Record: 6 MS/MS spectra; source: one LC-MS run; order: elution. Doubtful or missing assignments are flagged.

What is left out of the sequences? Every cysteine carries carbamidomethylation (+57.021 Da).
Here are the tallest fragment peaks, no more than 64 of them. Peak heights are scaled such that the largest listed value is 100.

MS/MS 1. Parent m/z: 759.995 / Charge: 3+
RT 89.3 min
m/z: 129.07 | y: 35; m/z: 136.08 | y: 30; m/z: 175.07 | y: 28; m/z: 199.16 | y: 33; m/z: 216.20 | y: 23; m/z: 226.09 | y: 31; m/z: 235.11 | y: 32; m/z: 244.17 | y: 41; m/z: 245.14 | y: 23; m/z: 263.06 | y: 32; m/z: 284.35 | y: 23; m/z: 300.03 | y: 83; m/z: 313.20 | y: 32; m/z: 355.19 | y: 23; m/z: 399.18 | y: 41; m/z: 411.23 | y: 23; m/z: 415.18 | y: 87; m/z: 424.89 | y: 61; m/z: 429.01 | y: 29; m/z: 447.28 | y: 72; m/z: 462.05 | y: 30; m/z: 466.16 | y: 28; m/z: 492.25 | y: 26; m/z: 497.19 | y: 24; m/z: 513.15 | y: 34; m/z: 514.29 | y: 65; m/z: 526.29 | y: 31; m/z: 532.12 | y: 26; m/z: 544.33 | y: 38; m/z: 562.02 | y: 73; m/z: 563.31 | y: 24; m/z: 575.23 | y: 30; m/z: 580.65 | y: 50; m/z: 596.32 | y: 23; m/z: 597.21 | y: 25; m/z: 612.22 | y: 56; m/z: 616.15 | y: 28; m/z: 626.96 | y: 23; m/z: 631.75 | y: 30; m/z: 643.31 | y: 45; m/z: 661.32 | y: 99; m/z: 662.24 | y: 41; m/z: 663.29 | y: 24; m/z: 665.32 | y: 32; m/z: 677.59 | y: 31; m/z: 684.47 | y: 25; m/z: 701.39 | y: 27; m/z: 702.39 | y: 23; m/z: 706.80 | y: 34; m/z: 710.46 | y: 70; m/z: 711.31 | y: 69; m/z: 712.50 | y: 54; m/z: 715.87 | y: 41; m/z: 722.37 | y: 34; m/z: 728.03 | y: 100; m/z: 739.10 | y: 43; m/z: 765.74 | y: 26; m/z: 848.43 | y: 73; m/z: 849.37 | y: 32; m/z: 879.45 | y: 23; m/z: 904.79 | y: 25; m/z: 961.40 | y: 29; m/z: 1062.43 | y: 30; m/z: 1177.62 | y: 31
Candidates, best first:
#1 RSS(+79.97)GPM(+15.99)DFQNTIHNMQYR (low)
#2 RS(+79.97)SGPM(+15.99)DFQNTIHNMQYR (very low)
Protein match: Inhibitor of glycogen debranching 1 (IGD1, P43598)
Species: Saccharomyces cerevisiae
What each peak is, assuming the first:
129.07	a1
136.08	Y immonium
175.07	y1
216.20	a2
244.17	b2
313.20	b3-H3PO4
411.23	b3
424.89	y6(2+)
466.16	y3
532.12	y8(2+)
597.21	y4
715.87	b12(2+)
848.43	y6
849.37	y6 isotope
961.40	y7
1062.43	y8

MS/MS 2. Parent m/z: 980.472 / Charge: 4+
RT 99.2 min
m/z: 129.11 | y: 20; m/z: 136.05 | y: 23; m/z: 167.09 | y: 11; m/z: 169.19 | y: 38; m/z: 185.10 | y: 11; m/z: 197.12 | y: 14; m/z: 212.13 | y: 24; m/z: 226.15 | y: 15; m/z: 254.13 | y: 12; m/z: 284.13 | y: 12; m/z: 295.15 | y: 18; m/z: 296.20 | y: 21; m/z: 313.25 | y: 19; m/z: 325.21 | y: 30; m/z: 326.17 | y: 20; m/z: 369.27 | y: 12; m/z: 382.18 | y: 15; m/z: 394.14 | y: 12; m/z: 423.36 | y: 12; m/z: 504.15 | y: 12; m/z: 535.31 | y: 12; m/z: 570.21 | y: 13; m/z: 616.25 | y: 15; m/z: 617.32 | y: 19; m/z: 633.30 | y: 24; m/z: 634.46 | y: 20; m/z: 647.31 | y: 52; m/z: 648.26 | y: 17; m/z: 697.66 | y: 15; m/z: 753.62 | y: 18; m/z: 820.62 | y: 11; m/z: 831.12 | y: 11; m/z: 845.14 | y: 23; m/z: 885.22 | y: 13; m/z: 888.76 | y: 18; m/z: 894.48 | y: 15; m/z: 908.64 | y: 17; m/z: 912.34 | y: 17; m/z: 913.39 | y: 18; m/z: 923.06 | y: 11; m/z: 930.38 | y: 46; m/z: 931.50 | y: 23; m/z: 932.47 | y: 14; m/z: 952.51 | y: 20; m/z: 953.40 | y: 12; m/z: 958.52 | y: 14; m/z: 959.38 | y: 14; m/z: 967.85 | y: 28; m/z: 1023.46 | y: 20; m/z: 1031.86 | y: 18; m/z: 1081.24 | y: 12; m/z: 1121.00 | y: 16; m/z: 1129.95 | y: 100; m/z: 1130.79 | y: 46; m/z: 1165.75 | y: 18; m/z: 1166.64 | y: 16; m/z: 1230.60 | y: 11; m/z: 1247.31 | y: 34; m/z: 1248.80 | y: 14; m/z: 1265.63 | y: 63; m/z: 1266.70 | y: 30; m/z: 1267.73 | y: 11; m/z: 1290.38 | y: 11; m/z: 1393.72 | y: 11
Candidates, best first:
#1 AS(+79.97)LDYDPSVPNTSYAPVQSASPVVKPTDNTSSSSNKK (low)
#2 ASLDYDPSVPNTS(+79.97)YAPVQSASPVVKPTDNTSSSSNKK (very low)
#3 ASLDYDPS(+79.97)VPNTSYAPVQSASPVVKPTDNTSSSSNKK (very low)
#4 ASLDYDPSVPNT(+79.97)SYAPVQSASPVVKPTDNTSSSSNKK (very low)
Protein match: Tricalbin-3 (TCB3, Q03640)
Species: Saccharomyces cerevisiae
What each peak is, assuming the first:
129.11	y1-H2O
136.05	Y immonium
254.13	b3-H3PO4
369.27	b4-H3PO4 or y7(2+)
633.30	y6-NH3 or y12(2+)
647.31	b6-H3PO4
648.26	b6-H3PO4 isotope
753.62	y22(3+)
845.14	y16(2+)
930.38	b9-H3PO4
931.50	b9-H3PO4 isotope
952.51	y9
953.40	y9 isotope
967.85	y19(2+)
1023.46	b20-H3PO4(2+)
1031.86	y20(2+)
1081.24	y21(2+)
1129.95	y22(2+)
1265.63	y12
1266.70	y12 isotope
1290.38	y25(2+)
1393.72	y13

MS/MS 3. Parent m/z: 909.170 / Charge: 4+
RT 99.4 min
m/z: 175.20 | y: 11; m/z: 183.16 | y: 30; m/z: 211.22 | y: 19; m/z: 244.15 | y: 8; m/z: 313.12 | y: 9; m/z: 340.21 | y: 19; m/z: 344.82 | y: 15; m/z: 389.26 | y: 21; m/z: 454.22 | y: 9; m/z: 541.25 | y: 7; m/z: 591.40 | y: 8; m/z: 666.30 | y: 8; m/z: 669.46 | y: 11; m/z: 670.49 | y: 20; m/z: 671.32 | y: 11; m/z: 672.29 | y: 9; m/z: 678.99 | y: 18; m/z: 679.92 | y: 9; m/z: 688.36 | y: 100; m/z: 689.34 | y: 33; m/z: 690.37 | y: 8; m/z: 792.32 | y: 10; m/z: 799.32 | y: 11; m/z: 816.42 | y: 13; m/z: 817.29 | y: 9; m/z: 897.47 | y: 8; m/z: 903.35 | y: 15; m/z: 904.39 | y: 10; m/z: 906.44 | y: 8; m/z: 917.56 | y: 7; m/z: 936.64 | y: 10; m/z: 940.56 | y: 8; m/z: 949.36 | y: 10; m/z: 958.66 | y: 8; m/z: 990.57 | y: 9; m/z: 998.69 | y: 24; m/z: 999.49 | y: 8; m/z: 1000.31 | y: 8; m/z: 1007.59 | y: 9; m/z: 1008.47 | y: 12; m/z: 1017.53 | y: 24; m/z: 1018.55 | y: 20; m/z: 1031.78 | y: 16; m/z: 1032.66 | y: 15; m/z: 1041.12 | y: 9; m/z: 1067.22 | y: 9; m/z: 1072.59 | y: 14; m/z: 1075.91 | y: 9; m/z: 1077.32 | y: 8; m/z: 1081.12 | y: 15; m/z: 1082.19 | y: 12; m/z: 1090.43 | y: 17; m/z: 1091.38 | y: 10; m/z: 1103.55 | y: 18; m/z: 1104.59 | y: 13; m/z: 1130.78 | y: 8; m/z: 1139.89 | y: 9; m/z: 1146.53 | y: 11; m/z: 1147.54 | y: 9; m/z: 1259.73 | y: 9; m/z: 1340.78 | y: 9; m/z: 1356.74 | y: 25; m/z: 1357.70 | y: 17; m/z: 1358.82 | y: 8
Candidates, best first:
#1 ENAEYERKT(+79.97)PGDEETTTFVPLENSQPSDTIR (low)
#2 ENAEYERKTPGDEET(+79.97)TTFVPLENSQPSDTIR (very low)
#3 ENAEYERKTPGDEETT(+79.97)TFVPLENSQPSDTIR (very low)
#4 ENAEYERKTPGDEETTT(+79.97)FVPLENSQPSDTIR (very low)
Protein match: Suppressor of mar1-1 protein (SUM1, P46676)
Species: Saccharomyces cerevisiae
What each peak is, assuming the first:
175.20	y1
244.15	b2
344.82	y6(2+)
389.26	y3
591.40	y5
678.99	y12(2+)
688.36	y6
689.34	y6 isotope
816.42	y7
903.35	y8 or y16(2+)
906.44	b15-H2O(2+)
1007.59	b17-H2O(2+)
1017.53	y9
1018.55	y9 isotope
1041.12	b18-H3PO4(2+)
1081.12	b18-H2O(2+)
1090.43	b18(2+) or b19-H3PO4(2+)
1103.55	b9-H3PO4
1104.59	b9-H3PO4 isotope
1139.89	b19(2+) or y20(2+)
1146.53	y10
1147.54	y10 isotope
1259.73	y11
1356.74	y12
1357.70	y12 isotope

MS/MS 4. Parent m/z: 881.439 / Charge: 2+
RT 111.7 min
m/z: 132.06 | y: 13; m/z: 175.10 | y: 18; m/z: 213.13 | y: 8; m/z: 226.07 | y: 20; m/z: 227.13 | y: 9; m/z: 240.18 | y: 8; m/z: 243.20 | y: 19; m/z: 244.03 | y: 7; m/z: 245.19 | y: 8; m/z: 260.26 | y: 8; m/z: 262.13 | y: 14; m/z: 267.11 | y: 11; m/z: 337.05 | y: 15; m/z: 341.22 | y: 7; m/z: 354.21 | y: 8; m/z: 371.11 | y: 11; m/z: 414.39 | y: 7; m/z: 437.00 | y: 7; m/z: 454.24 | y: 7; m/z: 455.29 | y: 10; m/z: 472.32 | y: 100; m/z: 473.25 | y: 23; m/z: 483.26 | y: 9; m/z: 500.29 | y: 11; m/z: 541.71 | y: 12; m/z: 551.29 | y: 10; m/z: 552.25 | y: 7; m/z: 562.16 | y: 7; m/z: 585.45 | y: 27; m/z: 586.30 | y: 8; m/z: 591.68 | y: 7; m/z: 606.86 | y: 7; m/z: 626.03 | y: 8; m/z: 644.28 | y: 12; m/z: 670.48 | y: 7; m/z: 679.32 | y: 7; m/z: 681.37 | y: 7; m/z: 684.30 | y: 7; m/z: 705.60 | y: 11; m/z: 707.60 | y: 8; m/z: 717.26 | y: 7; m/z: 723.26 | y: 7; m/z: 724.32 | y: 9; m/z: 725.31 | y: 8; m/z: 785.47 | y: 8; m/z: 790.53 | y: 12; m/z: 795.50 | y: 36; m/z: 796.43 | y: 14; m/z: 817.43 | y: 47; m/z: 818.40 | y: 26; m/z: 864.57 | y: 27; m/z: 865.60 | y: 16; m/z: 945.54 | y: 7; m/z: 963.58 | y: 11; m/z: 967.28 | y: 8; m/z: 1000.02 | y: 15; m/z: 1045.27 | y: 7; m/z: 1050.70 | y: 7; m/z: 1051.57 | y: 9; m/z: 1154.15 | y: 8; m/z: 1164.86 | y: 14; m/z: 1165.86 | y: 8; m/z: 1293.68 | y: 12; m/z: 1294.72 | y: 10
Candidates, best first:
#1 NQQENSVS(+79.97)PILPISR (high)
Share of listed intensity explained: 56%
Protein match: Maintenance of telomere capping protein 4 (MTC4, P38335)
Species: Saccharomyces cerevisiae
What each peak is:
175.10	y1
226.07	b2-NH3
243.20	b2
245.19	y2-NH3
262.13	y2
354.21	b3-NH3
371.11	b3
454.24	y4-H2O
455.29	y4-NH3
472.32	y4
473.25	y4 isotope
483.26	b4-NH3
500.29	b4
585.45	y5
681.37	y6-NH3
684.30	b6-NH3
795.50	y7
796.43	y7 isotope
864.57	y8-H3PO4
865.60	y8-H3PO4 isotope
945.54	y8-NH3
963.58	y9-H3PO4
967.28	b8
1050.70	y10-H3PO4
1164.86	y11-H3PO4
1165.86	y11-H3PO4 isotope
1293.68	y12-H3PO4
1294.72	y12-H3PO4 isotope

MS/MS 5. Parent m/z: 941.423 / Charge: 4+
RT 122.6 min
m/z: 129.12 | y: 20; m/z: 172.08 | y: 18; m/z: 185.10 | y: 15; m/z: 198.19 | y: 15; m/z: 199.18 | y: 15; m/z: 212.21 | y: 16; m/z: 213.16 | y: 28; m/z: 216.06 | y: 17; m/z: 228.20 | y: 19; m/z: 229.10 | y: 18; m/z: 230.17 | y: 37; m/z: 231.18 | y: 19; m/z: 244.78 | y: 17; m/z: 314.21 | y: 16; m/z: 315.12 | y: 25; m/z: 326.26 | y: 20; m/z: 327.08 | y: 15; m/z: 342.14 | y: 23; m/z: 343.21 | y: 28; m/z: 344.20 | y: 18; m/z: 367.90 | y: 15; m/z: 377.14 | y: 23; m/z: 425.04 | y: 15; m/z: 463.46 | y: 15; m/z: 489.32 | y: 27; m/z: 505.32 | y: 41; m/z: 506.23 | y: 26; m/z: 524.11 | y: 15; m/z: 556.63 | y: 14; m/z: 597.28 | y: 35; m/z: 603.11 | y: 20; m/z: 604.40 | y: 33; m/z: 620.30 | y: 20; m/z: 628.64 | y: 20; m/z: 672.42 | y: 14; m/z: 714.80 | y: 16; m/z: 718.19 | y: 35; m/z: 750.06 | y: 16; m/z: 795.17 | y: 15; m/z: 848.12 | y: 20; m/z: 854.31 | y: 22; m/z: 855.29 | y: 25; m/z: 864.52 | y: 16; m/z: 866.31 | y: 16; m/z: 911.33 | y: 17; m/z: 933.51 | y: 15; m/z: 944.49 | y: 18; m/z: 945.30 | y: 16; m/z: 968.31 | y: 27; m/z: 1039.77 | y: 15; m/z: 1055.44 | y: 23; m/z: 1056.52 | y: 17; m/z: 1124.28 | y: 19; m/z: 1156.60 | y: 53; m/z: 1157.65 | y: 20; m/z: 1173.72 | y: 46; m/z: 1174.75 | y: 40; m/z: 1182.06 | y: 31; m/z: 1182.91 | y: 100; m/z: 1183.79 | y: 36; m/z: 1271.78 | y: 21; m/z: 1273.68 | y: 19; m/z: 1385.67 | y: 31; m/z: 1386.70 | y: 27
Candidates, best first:
#1 GNNNNSIDDINTQPDEFNDFLNDTSNSFDTTRK (fairly high)
Share of listed intensity explained: 26%
Protein match: ADP-ribosylation factor GTPase-activating protein GLO3 (GLO3, P38682)
Species: Saccharomyces cerevisiae
What each peak is:
129.12	y1-H2O
172.08	b2
505.32	y4
620.30	y5
854.31	y7
944.49	b9
968.31	y8
1055.44	y9
1056.52	y9 isotope
1156.60	y10
1157.65	y10 isotope
1182.06	y20(2+)
1271.78	y11
1385.67	y12
1386.70	y12 isotope

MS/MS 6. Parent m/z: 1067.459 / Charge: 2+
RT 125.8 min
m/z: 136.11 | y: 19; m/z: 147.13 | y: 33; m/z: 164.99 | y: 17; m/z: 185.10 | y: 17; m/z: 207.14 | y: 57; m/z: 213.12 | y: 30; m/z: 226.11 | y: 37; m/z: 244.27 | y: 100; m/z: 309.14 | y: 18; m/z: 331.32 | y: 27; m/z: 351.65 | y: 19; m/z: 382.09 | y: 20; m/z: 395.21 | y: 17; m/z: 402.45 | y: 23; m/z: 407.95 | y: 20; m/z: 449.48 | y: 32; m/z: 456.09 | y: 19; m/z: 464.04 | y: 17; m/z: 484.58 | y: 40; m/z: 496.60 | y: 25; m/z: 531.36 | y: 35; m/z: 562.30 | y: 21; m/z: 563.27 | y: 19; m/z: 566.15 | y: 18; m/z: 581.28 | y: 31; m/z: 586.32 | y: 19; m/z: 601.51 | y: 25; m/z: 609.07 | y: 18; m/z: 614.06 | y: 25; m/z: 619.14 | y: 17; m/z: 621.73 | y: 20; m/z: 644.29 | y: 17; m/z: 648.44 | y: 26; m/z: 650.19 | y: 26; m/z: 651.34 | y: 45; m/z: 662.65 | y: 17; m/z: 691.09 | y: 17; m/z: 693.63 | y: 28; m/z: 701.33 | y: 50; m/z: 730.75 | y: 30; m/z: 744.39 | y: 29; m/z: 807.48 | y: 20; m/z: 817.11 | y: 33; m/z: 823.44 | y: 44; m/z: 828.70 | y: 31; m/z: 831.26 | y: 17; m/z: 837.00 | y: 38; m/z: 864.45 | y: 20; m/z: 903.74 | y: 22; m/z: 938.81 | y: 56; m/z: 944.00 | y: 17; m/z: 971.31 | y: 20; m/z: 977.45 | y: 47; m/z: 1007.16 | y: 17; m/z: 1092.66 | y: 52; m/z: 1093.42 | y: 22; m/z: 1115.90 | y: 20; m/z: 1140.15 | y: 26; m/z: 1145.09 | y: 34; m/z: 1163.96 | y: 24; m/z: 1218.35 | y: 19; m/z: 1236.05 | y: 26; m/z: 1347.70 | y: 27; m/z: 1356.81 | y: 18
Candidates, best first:
#1 AYEPDLS(+79.97)DADFEGIEASPK (fairly high)
#2 AY(+79.97)EPDLSDADFEGIEASPK (very low)
Share of listed intensity explained: 33%
Protein match: Nucleoporin NUP145 (NUP145, P49687)
Species: Saccharomyces cerevisiae
What each peak is, assuming the first:
136.11	Y immonium
147.13	y1
207.14	a2
226.11	y2-H2O
244.27	y2
331.32	y3
402.45	y4
531.36	y5
644.29	y6
701.33	y7
837.00	y16-H3PO4(2+)
971.31	b8
977.45	y9
1092.66	y10
1347.70	y13-H3PO4

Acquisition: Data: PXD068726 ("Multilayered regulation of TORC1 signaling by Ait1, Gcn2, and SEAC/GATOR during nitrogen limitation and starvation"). The origin of the sample is Saccharomyces cerevisiae. Digested with trypsin. The spectra were recorded on Orbitrap Fusion Lumos. Fragment masses are of low resolution, good to about 0.5 m/z.